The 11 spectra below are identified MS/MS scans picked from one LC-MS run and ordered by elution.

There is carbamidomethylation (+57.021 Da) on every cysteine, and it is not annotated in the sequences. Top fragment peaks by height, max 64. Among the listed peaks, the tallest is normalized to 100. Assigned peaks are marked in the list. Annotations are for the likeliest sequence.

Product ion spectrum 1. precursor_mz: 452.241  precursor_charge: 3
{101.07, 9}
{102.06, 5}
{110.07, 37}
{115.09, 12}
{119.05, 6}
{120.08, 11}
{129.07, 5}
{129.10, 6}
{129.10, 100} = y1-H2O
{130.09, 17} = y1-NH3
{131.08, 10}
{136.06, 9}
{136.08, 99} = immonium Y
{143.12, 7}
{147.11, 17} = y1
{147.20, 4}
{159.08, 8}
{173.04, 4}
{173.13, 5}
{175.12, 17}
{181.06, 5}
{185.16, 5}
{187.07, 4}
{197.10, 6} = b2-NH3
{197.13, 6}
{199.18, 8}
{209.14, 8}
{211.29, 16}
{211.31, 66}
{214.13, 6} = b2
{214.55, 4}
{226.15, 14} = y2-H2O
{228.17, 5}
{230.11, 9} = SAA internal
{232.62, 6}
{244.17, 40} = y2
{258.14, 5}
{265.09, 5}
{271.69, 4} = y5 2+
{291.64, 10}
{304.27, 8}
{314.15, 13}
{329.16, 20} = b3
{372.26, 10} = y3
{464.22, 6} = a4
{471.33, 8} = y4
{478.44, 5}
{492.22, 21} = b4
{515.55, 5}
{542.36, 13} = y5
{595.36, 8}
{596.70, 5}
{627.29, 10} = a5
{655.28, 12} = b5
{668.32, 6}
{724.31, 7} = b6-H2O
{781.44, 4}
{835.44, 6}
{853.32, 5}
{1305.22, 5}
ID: GRDYYSAAVKPK, confident
Bonds covered: 9 of 11

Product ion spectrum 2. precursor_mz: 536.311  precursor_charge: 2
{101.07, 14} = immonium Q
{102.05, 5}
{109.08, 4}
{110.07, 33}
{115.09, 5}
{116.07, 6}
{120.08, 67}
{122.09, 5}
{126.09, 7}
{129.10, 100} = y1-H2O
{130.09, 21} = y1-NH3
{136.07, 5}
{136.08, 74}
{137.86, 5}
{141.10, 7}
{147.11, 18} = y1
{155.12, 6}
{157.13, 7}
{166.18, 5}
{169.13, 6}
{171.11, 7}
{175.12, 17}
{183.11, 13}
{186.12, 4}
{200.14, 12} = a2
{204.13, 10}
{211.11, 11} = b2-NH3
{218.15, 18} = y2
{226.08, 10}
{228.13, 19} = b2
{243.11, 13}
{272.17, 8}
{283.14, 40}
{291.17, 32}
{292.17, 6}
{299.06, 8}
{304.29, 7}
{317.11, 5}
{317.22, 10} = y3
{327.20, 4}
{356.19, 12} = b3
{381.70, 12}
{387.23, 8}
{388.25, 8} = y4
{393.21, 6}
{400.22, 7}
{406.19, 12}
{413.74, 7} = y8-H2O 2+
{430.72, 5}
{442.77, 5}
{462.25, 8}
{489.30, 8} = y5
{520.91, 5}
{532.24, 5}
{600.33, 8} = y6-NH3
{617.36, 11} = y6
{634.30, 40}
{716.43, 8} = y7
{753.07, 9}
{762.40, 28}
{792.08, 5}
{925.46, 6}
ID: INQVQTAVAK, confident
Bonds covered: 8 of 9

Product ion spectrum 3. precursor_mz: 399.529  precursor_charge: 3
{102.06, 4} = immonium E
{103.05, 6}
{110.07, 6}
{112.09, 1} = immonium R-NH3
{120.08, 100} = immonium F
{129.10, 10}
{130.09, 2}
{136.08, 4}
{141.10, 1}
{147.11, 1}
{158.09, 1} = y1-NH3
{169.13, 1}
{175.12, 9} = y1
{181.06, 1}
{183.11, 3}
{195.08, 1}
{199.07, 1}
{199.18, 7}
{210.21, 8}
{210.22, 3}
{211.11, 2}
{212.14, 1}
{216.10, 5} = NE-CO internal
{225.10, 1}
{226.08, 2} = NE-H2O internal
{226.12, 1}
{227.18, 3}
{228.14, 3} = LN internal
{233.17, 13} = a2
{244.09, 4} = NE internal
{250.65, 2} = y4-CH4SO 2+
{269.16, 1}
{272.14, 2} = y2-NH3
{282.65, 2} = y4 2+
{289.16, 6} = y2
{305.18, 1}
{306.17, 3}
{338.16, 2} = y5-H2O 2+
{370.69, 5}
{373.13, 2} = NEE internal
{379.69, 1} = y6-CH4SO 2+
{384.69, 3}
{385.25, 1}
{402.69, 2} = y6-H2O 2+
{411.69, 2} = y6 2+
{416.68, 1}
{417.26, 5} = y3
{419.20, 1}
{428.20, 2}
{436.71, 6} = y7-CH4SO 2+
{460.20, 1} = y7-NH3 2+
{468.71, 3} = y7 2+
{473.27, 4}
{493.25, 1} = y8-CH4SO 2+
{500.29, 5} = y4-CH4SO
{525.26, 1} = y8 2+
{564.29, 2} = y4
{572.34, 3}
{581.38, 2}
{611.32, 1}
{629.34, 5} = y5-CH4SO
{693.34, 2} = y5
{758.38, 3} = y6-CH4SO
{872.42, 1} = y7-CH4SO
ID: FLNEEM[+15.9949]KNR, confident
Bonds covered: 8 of 8

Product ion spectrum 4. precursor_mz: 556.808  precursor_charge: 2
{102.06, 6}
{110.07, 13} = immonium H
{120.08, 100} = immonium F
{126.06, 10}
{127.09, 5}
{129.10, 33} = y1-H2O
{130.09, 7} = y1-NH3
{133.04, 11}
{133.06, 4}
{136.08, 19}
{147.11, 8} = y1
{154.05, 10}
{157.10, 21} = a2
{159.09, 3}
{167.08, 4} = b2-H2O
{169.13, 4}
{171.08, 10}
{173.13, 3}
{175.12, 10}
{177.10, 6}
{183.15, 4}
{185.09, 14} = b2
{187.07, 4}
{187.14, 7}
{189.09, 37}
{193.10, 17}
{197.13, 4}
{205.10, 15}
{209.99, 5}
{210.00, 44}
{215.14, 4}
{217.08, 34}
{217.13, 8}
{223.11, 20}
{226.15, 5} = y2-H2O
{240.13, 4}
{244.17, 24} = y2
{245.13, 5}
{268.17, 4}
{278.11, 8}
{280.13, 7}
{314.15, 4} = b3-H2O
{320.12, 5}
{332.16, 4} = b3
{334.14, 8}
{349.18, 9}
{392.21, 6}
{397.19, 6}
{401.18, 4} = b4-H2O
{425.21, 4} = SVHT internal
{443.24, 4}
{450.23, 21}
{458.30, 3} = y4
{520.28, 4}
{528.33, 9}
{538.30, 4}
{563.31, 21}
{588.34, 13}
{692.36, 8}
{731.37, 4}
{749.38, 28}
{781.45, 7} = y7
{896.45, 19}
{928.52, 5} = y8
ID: SPFSVHTLPK, confident
Bonds covered: 5 of 9

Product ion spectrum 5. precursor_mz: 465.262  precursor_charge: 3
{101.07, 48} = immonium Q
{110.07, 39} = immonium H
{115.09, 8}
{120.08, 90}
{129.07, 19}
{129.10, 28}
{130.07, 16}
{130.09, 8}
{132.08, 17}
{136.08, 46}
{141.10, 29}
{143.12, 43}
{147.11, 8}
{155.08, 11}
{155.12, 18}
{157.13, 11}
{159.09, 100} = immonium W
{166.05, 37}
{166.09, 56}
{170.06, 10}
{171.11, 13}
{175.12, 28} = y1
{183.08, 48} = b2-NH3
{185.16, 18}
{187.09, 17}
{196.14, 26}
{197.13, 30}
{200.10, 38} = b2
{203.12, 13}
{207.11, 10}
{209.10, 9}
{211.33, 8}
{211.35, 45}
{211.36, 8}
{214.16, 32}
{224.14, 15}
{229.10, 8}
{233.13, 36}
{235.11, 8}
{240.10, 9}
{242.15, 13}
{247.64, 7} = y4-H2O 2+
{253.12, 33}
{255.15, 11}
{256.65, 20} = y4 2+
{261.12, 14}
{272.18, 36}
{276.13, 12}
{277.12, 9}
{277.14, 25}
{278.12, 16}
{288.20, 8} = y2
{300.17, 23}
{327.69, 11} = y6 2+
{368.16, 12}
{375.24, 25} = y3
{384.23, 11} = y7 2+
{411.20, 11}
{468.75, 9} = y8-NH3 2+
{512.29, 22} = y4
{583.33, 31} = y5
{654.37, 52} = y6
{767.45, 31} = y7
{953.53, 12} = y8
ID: AQQLWLAAHSLR, confident
Bonds covered: 9 of 11

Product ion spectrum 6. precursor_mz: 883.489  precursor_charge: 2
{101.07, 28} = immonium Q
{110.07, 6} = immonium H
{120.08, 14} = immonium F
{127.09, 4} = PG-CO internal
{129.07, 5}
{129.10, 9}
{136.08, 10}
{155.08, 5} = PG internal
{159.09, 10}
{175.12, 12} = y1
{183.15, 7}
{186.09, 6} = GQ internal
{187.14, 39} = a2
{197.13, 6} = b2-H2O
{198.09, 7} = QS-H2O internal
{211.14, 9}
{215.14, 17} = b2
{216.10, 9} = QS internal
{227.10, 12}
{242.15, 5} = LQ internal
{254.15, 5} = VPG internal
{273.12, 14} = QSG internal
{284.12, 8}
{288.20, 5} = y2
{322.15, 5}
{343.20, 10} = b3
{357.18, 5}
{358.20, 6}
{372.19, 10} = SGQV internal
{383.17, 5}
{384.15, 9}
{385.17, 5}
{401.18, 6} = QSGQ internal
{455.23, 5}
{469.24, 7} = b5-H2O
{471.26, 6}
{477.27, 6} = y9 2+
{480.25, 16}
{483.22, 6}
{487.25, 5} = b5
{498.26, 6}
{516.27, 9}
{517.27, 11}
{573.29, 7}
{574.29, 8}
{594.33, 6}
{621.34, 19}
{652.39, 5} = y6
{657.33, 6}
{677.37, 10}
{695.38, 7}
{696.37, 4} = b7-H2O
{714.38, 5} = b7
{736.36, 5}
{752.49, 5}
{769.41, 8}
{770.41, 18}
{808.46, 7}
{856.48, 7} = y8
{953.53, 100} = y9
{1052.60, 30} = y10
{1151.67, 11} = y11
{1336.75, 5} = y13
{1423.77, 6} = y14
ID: TLQSGQVVPGFGHAVLR, confident
Bonds covered: 11 of 16

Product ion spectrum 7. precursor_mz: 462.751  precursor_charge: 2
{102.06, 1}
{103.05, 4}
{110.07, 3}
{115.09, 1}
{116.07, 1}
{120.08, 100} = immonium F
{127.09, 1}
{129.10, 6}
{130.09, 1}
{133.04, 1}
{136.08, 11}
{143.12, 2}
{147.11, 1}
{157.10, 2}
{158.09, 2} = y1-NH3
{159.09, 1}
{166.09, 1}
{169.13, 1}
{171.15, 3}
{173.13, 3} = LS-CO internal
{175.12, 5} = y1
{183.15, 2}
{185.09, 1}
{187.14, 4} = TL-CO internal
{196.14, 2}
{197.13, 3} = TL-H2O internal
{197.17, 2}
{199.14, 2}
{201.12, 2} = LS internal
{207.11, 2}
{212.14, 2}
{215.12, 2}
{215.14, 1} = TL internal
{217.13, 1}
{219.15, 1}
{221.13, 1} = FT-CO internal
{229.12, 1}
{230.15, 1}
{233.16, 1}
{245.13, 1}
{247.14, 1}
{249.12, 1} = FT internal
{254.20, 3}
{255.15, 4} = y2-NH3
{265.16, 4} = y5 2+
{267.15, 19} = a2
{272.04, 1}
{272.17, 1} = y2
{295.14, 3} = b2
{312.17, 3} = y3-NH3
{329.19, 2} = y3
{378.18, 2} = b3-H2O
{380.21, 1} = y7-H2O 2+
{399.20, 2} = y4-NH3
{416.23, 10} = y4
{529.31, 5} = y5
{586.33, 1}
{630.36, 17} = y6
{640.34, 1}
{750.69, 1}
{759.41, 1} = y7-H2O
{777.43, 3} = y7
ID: FFTLSGPR, confident
Bonds covered: 7 of 7

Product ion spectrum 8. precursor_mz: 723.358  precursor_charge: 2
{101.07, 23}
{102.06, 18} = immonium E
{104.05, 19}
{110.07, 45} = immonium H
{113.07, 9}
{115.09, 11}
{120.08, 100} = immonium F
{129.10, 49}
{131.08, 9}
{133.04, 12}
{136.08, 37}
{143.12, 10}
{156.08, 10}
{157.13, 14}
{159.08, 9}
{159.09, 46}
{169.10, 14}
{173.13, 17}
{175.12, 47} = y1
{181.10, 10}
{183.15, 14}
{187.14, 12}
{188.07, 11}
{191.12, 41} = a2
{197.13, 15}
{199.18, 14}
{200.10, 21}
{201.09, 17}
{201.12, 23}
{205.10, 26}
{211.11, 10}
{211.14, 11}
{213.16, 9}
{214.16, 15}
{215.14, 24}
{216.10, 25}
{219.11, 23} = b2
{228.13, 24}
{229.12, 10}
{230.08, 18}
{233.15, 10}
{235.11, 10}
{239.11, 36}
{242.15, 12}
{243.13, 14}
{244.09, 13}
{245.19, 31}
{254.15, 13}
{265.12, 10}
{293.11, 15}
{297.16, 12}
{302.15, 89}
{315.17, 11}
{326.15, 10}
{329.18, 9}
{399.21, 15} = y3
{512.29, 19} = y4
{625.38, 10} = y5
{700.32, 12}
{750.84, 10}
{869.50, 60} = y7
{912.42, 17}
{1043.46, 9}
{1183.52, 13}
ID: AFNDEPFILSHR, fairly confident
Bonds covered: 6 of 11 | Protein's organism: Macrostomum lignano

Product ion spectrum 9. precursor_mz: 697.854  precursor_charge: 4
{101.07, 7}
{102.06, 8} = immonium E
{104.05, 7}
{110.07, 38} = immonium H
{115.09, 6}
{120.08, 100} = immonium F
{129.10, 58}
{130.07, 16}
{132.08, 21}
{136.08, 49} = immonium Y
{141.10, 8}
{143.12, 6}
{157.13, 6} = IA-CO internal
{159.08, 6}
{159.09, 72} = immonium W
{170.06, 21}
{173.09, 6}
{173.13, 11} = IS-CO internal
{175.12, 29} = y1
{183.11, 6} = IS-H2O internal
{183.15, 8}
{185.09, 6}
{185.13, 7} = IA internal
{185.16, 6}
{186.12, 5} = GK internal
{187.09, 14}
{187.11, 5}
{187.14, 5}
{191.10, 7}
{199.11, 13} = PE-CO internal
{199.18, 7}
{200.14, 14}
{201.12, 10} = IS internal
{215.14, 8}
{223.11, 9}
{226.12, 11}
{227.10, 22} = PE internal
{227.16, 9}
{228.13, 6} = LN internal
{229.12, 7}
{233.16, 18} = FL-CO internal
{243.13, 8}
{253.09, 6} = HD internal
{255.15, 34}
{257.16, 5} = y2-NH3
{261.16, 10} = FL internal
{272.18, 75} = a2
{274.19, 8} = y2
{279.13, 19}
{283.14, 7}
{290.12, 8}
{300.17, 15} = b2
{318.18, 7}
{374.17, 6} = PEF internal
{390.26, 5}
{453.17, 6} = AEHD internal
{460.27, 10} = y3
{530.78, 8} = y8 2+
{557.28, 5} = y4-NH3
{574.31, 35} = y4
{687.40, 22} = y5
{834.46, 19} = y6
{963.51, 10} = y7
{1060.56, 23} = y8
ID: WIAEHDANKDGKISYPEFLNWVR, fairly confident
Bonds covered: 9 of 22

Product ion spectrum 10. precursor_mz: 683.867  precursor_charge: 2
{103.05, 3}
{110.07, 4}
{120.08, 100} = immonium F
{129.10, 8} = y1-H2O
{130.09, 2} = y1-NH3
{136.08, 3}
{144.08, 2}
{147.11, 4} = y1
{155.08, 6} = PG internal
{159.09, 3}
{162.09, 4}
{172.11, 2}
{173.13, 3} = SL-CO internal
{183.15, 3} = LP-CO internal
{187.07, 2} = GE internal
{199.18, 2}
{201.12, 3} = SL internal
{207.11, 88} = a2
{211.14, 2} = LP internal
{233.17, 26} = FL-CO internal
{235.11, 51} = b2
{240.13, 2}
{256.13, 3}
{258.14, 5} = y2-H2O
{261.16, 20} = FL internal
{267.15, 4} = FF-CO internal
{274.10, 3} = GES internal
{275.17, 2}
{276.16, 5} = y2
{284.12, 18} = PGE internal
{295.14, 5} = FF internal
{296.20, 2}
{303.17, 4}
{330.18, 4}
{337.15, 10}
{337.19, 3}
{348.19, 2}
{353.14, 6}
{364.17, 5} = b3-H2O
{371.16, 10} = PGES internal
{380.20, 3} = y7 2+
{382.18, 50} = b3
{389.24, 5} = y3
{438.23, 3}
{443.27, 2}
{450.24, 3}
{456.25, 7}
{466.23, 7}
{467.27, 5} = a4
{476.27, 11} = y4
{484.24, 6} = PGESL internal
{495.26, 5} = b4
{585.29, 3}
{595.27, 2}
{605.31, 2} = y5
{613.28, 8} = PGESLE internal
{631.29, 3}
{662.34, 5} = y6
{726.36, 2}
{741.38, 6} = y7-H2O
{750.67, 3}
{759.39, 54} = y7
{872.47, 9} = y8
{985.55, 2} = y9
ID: SFFLLPGESLEK, confident
Bonds covered: 10 of 11

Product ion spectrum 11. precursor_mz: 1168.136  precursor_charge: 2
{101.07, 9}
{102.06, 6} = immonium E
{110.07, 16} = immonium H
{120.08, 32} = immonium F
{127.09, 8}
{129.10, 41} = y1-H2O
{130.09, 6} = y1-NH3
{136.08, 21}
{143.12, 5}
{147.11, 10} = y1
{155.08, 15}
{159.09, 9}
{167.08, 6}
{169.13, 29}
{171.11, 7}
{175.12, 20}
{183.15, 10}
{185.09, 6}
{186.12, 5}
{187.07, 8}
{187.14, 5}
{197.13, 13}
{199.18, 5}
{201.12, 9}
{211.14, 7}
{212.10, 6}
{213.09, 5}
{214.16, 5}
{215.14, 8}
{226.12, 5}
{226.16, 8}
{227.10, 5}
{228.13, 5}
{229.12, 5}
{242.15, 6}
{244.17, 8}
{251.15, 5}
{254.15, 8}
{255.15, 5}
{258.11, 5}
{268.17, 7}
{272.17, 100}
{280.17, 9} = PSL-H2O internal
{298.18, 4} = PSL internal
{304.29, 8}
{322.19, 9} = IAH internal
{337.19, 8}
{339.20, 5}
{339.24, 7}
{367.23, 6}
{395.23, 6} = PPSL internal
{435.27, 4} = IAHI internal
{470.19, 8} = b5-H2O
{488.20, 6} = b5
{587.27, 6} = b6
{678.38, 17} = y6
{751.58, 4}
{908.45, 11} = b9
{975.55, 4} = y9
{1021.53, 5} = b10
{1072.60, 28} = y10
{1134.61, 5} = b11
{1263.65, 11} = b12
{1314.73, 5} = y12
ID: DGDSLVIAHILEPPSLPSFSLK, fairly confident
Bonds covered: 9 of 21

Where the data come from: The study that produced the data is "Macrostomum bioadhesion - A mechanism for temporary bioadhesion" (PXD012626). Species: Macrostomum lignano. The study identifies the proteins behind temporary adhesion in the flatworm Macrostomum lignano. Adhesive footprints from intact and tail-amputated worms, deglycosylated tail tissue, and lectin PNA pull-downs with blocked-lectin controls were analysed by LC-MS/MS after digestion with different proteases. For digestion, trypsin was used. Instrument = Q Exactive; fragmentation = HCD.